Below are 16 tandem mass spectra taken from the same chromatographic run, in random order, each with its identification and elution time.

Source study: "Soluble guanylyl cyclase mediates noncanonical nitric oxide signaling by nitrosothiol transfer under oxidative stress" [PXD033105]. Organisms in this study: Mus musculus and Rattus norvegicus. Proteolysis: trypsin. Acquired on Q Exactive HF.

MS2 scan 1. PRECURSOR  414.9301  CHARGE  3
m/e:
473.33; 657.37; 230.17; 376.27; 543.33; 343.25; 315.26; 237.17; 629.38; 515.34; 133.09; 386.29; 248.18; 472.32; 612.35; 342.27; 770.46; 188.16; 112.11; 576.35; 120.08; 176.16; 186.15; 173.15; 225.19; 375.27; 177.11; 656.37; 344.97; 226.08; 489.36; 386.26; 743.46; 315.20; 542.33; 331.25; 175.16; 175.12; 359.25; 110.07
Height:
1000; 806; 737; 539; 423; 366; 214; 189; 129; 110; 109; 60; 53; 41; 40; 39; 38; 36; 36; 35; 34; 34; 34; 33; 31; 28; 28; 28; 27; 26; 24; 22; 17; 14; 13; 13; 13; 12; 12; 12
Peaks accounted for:
- 376.27: y1 +K[TMT6plex]
- 473.33: y2 +P
- 237.17: y2++
- 343.25: b1 +[TMT6plex]-I
- 543.33: b3 +AE
- 657.37: b4 +N
- 770.46: b5 +L
- 359.25: y1-NH3
- 315.26: a1
- 386.29: a2
- 515.34: a3
- 629.38: a4
- 230.17: tag ion
Best hit: [TMT6plex]-IAENLPK[TMT6plex]
Reliability: probable, 95%
tR = 115.5 min

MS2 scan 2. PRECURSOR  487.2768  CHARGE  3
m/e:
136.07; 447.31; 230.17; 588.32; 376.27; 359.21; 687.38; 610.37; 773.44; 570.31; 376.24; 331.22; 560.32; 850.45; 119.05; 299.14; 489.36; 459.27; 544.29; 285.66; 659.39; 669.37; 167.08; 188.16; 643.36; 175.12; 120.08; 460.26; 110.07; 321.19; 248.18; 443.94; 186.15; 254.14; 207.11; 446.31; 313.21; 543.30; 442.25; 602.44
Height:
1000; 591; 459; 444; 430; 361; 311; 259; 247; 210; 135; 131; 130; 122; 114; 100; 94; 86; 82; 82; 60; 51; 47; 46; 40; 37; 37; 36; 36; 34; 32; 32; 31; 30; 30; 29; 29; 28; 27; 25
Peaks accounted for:
- 376.27: y1 +K[TMT6plex]
- 447.31: y2 +A
- 610.37: y3 +Y
- 773.44: y4 +Y
- 359.21: b1 +[TMT6plex]-E
- 588.32: b3 +QT
- 687.38: b4 +V
- 850.45: b5 +Y
- 570.31: b3-H2O
- 669.37: b4-H2O
- 331.22: a1
- 459.27: a2
- 560.32: a3
- 659.39: a4
- 136.07: imm. Y
- 230.17: tag ion
Best hit: [TMT6plex]-EQTVYYAK[TMT6plex]
Reliability: probable, 90%
Other contenders: [TMT6plex]-ETQVYYAK[TMT6plex] - outside chance, 10%
tR = 102.0 min

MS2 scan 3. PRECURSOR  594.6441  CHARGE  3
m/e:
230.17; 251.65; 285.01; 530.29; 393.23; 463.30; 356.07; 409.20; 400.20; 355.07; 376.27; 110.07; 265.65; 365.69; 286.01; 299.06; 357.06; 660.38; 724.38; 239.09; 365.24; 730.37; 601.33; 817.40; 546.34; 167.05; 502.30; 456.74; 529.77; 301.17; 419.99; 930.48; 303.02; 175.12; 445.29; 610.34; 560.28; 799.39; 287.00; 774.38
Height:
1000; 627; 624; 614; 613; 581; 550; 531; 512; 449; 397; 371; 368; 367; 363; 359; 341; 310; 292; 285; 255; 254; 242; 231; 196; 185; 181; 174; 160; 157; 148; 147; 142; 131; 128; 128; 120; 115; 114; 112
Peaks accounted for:
- 376.27: y1 +K[TMT6plex]
- 463.30: y2 +S
- 610.34: y3 +M[Oxidation]
- 724.38: y4 +N
- 393.23: b1 +[TMT6plex]-Y
- 530.29: b2 +H
- 265.65: b2++
- 601.33: b3 +A
- 301.17: b3++
- 730.37: b4 +E
- 365.69: b4++
- 817.40: b5 +S
- 409.20: b5++
- 930.48: b6 +L
- 529.77: b7++ +Q
- 445.29: y2-H2O
- 546.34: y3-CH4SO
- 660.38: y4-CH4SO
- 799.39: b5-H2O
- 400.20: b5-H2O++
- 456.74: b6-H2O++
- 365.24: a1
- 502.30: a2
- 110.07: imm. H
- 230.17: tag ion
Best hit: [TMT6plex]-YHAESLQNM[Oxidation]SK[TMT6plex]
Reliability: secure, 99%
tR = 71.6 min

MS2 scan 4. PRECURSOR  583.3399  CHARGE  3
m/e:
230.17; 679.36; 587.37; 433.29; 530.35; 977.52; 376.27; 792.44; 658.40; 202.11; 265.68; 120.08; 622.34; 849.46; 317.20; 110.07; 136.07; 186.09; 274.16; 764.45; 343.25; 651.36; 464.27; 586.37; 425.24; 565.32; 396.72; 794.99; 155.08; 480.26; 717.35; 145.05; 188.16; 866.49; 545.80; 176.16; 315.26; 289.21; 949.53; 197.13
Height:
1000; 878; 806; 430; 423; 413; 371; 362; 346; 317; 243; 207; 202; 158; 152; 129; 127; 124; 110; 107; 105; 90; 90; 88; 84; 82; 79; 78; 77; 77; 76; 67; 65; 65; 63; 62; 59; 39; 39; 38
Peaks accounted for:
- 376.27: y1 +K[TMT6plex]
- 433.29: y2 +G
- 530.35: y3 +P
- 265.68: y3++
- 587.37: y4 +G
- 658.40: y5 +A
- 317.20: b1 +[TMT6plex]-S
- 464.27: b2 +F
- 565.32: b3 +T
- 622.34: b4 +G
- 679.36: b5 +G
- 792.44: b6 +L
- 849.46: b7 +G
- 977.52: b8 +Q
- 289.21: a1
- 651.36: a5
- 764.45: a6
- 949.53: a8
- 155.08: GP internal
- 186.09: GQ internal
- 120.08: imm. F
- 230.17: tag ion
Best hit: [TMT6plex]-SFTGGLGQLAGPGK[TMT6plex]
Reliability: secure, 99%
tR = 154.9 min

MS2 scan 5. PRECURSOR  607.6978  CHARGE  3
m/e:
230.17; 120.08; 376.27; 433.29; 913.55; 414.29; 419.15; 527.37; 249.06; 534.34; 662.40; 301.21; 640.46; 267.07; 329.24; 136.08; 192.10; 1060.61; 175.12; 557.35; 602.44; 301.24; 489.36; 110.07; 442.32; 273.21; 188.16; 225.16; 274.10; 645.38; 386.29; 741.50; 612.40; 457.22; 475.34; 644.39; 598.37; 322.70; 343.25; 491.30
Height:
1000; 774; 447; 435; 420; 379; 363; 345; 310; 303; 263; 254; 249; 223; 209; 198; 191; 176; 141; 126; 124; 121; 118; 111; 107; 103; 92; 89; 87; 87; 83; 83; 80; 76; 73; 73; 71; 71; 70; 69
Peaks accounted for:
- 376.27: y1 +K[TMT6plex]
- 433.29: y2 +G
- 534.34: y3 +T
- 662.40: y4 +Q
- 301.21: b1 +[TMT6plex]-A
- 414.29: b2 +L
- 527.37: b3 +L
- 640.46: b4 +L
- 741.50: b5 +T
- 913.55: b7 +GD
- 1060.61: b8 +F
- 644.39: y4-H2O
- 645.38: y4-NH3
- 322.70: y4-H2O++
- 273.21: a1
- 386.29: a2
- 274.10: TGD internal
- 120.08: imm. F
- 230.17: tag ion
Best hit: [TMT6plex]-ALLLTGDFVQTGK[TMT6plex]
Reliability: secure, 99%
tR = 167.8 min

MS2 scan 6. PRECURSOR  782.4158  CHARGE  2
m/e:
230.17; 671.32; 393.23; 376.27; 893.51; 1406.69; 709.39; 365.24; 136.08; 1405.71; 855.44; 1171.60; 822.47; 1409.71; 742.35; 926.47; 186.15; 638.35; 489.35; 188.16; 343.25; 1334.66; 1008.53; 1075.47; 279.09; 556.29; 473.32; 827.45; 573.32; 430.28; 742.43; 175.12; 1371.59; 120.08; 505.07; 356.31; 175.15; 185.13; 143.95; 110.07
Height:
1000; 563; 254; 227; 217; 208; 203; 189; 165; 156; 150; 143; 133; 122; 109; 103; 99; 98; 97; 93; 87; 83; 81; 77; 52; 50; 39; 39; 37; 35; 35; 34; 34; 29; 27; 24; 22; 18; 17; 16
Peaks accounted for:
- 376.27: y1 +K[TMT6plex]
- 489.35: y2 +L
- 638.35: y3 +C[Methylthio]
- 709.39: y4 +A
- 822.47: y5 +I
- 893.51: y6 +A
- 1008.53: y7 +D
- 1171.60: y8 +Y
- 393.23: b1 +[TMT6plex]-Y
- 556.29: b2 +Y
- 671.32: b3 +D
- 742.35: b4 +A
- 855.44: b5 +I
- 926.47: b6 +A
- 1075.47: b7 +C[Methylthio]
- 365.24: a1
- 185.13: AI internal
- 279.09: YD internal
- 136.08: imm. Y
- 230.17: tag ion
Best hit: [TMT6plex]-YYDAIAC[Methylthio]LK[TMT6plex]
Reliability: secure, 99%
tR = 168.1 min

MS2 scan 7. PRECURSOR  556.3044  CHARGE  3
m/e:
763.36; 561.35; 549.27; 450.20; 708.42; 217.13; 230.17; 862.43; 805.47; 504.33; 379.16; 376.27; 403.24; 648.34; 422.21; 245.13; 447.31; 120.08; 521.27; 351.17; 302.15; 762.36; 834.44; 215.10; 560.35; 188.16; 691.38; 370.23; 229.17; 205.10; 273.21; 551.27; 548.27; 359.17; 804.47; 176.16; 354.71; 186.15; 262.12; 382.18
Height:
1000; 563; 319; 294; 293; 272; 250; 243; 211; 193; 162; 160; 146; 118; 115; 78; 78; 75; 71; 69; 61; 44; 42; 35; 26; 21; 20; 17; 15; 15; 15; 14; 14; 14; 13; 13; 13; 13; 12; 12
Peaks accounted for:
- 376.27: y1 +K[TMT6plex]
- 447.31: y2 +A
- 504.33: y3 +G
- 561.35: y4 +G
- 708.42: y5 +F
- 354.71: y5++
- 805.47: y6 +P
- 403.24: y6++
- 379.16: b1 +[TMT6plex]-C[Methylthio]
- 450.20: b2 +A
- 549.27: b3 +V
- 648.34: b4 +V
- 763.36: b5 +D
- 862.43: b6 +V
- 351.17: a1
- 422.21: a2
- 521.27: a3
- 834.44: a6
- 205.10: FG internal
- 215.10: VD internal
- 217.13: PF-CO internal
- 245.13: PF internal
- 262.12: FGG internal
- 302.15: PFG internal
- 359.17: PFGG internal
- 120.08: imm. F
- 230.17: tag ion
Best hit: [TMT6plex]-C[Methylthio]AVVDVPFGGAK[TMT6plex]
Reliability: secure, 99%
tR = 166.9 min

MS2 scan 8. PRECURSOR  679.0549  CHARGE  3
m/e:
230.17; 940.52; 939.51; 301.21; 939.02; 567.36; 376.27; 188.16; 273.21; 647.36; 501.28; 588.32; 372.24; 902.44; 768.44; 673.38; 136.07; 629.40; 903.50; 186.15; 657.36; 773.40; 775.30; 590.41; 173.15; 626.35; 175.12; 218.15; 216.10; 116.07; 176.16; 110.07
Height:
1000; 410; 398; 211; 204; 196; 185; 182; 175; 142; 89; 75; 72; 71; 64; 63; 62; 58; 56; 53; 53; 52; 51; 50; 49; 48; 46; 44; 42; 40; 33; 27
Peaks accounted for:
- 376.27: y1 +K[TMT6plex]
- 590.41: y3 +TL
- 567.36: y6++ +GK[TMT6plex]E
- 301.21: b1 +[TMT6plex]-A
- 372.24: b2 +A
- 501.28: b3 +E
- 588.32: b4 +S
- 773.40: b6 +QG
- 902.44: b7 +E
- 273.21: a1
- 673.38: p-NH3+++
- 230.17: tag ion
Best hit: [TMT6plex]-AAESQGEGK[TMT6plex]ETLK[TMT6plex]
Reliability: secure, 99%
tR = 80.5 min

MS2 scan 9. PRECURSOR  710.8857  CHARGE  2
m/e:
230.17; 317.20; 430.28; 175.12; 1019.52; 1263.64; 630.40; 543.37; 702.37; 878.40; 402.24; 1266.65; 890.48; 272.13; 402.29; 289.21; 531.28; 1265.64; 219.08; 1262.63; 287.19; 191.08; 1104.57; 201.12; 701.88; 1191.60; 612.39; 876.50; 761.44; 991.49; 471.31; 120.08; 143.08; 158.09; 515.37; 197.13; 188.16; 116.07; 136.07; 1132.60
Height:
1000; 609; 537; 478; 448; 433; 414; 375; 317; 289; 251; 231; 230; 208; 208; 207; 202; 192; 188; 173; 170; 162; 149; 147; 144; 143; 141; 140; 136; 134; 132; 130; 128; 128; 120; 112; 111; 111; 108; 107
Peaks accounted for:
- 175.12: y1 +R
- 402.24: y3 +IN
- 531.28: y4 +E
- 878.40: y7 +SME
- 991.49: y8 +I
- 1104.57: y9 +L
- 317.20: b1 +[TMT6plex]-S
- 430.28: b2 +L
- 543.37: b3 +I
- 630.40: b4 +S
- 761.44: b5 +M
- 890.48: b6 +E
- 1019.52: b7 +E
- 1132.60: b8 +I
- 158.09: y1-NH3
- 272.13: y2-NH3
- 612.39: b4-H2O
- 289.21: a1
- 402.29: a2
- 515.37: a3
- 701.88: p-H2O++
- 702.37: p-NH3++
- 191.08: SM-CO internal
- 201.12: IS internal
- 219.08: SM internal
- 230.17: tag ion
Best hit: [TMT6plex]-SLISMEEINR
Reliability: secure, 99%
tR = 141.4 min

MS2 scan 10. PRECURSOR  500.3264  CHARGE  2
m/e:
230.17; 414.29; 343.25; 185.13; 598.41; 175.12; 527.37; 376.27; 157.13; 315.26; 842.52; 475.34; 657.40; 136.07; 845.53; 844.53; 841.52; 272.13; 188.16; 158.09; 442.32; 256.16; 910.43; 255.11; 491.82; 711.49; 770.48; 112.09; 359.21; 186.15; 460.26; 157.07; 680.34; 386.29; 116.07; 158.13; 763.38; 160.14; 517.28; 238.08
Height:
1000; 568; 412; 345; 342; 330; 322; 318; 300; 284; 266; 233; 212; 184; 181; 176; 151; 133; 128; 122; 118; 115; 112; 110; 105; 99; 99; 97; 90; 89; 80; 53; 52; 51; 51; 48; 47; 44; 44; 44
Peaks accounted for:
- 175.12: y1 +R
- 657.40: y6
- 343.25: b1 +[TMT6plex]-I
- 414.29: b2 +A
- 527.37: b3 +L
- 598.41: b4 +A
- 711.49: b5 +L
- 158.09: y1-NH3
- 272.13: y2-NH3
- 315.26: a1
- 386.29: a2
- 491.82: p-NH3++
- 256.16: ALA internal
- 112.09: imm. R-NH3
- 230.17: tag ion
Best hit: [TMT6plex]-IALALNR
Reliability: secure, 98%
tR = 124.2 min

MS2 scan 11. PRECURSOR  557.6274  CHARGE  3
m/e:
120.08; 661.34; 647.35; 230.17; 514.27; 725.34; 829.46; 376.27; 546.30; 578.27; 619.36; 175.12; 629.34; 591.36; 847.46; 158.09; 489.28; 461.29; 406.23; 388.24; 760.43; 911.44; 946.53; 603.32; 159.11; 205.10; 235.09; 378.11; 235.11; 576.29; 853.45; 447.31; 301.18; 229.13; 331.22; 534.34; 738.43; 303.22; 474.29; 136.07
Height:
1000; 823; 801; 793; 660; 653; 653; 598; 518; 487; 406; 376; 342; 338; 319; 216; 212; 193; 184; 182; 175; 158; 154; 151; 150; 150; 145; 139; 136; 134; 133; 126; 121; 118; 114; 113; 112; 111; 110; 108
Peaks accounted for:
- 175.12: y1 +R
- 578.27: y5
- 725.34: y6 +F
- 911.44: y8 +SV
- 331.22: b1 +[TMT6plex]-T
- 388.24: b2 +G
- 489.28: b3 +T
- 546.30: b4 +G
- 647.35: b5 +T
- 760.43: b6 +L
- 847.46: b7 +S
- 946.53: b8 +V
- 158.09: y1-NH3
- 229.13: y2-NH3
- 514.27: y5-CH4SO
- 661.34: y6-CH4SO
- 629.34: b5-H2O
- 829.46: b7-H2O
- 303.22: a1
- 461.29: a3
- 619.36: a5
- 205.10: FG internal
- 120.08: imm. F
- 230.17: tag ion
Best hit: [TMT6plex]-TGTGTLSVFGM[Oxidation]QAR
Reliability: secure, 99%
tR = 128.5 min

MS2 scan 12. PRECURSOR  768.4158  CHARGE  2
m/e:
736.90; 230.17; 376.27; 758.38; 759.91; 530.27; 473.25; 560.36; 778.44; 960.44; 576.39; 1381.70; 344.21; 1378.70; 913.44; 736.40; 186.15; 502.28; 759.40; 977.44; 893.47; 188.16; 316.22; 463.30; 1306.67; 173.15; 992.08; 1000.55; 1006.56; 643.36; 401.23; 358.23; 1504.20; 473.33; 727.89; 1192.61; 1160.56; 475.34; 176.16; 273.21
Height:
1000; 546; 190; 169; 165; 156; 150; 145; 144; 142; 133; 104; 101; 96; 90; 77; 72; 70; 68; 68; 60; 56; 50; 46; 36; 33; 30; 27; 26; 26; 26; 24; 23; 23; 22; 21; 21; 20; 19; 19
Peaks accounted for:
- 376.27: y1 +K[TMT6plex]
- 475.34: y2 +V
- 576.39: y3 +T
- 778.44: y5 +SD
- 893.47: y6 +D
- 1006.56: y7 +I
- 1192.61: y9 +GE
- 344.21: b1 +[TMT6plex]-N
- 401.23: b2 +G
- 530.27: b3 +E
- 643.36: b4 +I
- 758.38: b5 +D
- 960.44: b7 +SD
- 1160.56: b9 +TV
- 316.22: a1
- 502.28: a3
- 759.40: p-H2O++
- 230.17: tag ion
Best hit: [TMT6plex]-NGEIDSDTVK[TMT6plex]
Reliability: secure, 99%
tR = 90.4 min

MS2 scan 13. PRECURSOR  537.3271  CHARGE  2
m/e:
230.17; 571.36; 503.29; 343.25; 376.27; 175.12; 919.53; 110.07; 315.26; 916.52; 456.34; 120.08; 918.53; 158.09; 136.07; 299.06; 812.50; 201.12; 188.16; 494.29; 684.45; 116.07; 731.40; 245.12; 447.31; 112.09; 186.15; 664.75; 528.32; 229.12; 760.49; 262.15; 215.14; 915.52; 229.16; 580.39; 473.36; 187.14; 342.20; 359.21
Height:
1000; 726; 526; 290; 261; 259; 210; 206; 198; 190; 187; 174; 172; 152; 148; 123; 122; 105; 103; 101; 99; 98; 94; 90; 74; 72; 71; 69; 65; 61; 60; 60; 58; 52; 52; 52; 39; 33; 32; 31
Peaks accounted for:
- 175.12: y1 +R
- 262.15: y2 +S
- 503.29: y4 +LQ
- 731.40: y6 +LD
- 343.25: b1 +[TMT6plex]-L
- 456.34: b2 +L
- 571.36: b3 +D
- 684.45: b4 +L
- 812.50: b5 +Q
- 158.09: y1-NH3
- 245.12: y2-NH3
- 315.26: a1
- 528.32: p-H2O++
- 201.12: LD-CO internal
- 229.12: LD internal
- 342.20: LDL internal
- 112.09: imm. R-NH3
- 230.17: tag ion
Best hit: [TMT6plex]-LLDLQSR
Reliability: probable, 95%
tR = 128.7 min

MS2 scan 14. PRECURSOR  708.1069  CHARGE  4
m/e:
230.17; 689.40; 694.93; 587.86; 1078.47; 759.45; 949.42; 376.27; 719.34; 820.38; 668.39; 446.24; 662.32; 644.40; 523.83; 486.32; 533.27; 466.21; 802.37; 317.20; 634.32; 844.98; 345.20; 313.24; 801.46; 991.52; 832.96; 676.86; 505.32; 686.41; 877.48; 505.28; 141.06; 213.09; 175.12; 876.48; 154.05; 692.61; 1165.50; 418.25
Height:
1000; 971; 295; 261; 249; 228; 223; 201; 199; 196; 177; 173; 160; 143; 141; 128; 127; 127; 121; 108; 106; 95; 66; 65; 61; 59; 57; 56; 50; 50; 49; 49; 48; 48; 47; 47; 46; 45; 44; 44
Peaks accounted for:
- 376.27: y1 +K[TMT6plex]
- 505.32: y2 +E
- 689.40: y4 +PS
- 345.20: y4++
- 523.83: y5++ +K[TMT6plex]
- 587.86: y6++ +Q
- 644.40: y7++ +L
- 694.93: y8++ +T
- 759.45: y9++ +E
- 832.96: y10++ +M[Oxidation]
- 876.48: y11++ +S
- 317.20: b1 +[TMT6plex]-S
- 446.24: b2 +E
- 533.27: b3 +S
- 662.32: b4 +E
- 719.34: b5 +G
- 820.38: b6 +T
- 949.42: b7 +E
- 1078.47: b8 +E
- 1165.50: b9 +S
- 686.41: y8-NH3++
- 802.37: b6-H2O
- 418.25: a2
- 505.28: a3
- 634.32: a4
- 486.32: QK[TMT6plex] internal
- 230.17: tag ion
Best hit: [TMT6plex]-SESEGTEESM[Oxidation]ETLQK[TMT6plex]PSEK[TMT6plex]
Reliability: secure, 99%
tR = 96.7 min

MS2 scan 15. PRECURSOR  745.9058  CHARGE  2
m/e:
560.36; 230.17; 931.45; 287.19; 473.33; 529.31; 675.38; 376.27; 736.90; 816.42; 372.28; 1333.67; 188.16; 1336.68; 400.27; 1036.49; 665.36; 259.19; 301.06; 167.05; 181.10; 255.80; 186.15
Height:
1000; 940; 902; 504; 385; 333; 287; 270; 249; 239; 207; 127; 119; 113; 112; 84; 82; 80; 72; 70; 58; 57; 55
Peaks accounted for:
- 376.27: y1 +K[TMT6plex]
- 473.33: y2 +P
- 560.36: y3 +S
- 675.38: y4 +D
- 287.19: b1 +[TMT6plex]-G
- 400.27: b2 +L
- 529.31: b3 +E
- 816.42: b6 +ATD
- 931.45: b7 +D
- 259.19: a1
- 372.28: a2
- 736.90: p-H2O++
- 230.17: tag ion
Best hit: [TMT6plex]-GLEATDDSPK[TMT6plex]
Reliability: secure, 99%
tR = 93.5 min

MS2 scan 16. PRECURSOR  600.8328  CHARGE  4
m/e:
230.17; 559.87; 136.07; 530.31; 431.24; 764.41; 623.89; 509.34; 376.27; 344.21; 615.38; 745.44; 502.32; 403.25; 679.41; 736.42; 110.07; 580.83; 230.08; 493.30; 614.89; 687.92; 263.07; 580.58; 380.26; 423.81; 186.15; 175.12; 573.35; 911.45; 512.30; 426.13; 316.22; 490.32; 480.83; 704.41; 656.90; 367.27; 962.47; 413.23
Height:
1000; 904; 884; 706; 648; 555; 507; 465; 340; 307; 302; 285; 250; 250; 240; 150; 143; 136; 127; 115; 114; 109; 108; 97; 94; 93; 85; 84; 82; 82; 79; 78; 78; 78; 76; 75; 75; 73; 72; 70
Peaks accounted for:
- 376.27: y1 +K[TMT6plex]
- 367.27: y2++ +K[TMT6plex]
- 423.81: y3++ +L
- 480.83: y4++ +N
- 509.34: y5++ +G
- 559.87: y6++ +T
- 623.89: y7++ +Q
- 687.92: y8++ +Q
- 745.44: y9++ +D
- 344.21: b1 +[TMT6plex]-N
- 431.24: b2 +S
- 530.31: b3 +V
- 764.41: b5 +AY
- 911.45: b6 +M[Oxidation]
- 614.89: y7-H2O++
- 615.38: y7-NH3++
- 679.41: y8-NH3++
- 413.23: b2-H2O
- 512.30: b3-H2O
- 962.47: b7-CH4SO
- 316.22: a1
- 403.25: a2
- 502.32: a3
- 736.42: a5
- 263.07: M[Oxidation]D internal
- 426.13: YM[Oxidation]D internal
- 136.07: imm. Y
- 230.17: tag ion
Best hit: [TMT6plex]-NSVAYM[Oxidation]DQQTGNLK[TMT6plex]K[TMT6plex]
Reliability: secure, 99%
tR = 95.8 min